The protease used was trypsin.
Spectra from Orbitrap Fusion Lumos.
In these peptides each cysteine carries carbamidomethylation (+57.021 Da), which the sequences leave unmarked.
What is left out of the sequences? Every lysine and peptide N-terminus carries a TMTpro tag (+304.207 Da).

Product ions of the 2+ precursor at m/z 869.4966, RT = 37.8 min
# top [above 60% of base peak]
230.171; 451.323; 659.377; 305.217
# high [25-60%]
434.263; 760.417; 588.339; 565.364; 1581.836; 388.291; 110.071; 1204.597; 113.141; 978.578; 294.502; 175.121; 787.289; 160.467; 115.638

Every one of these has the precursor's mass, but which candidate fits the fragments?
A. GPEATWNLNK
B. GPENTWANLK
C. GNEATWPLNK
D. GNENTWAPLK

GPEATWNLNK, labeled A.

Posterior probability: 99%
Matched peaks: {"305.217": "intact tag", "451.323": "y1+", "565.364": "y2+", "588.339": "b3+", "659.377": "b4+", "760.417": "b5+", "978.578": "y5+"}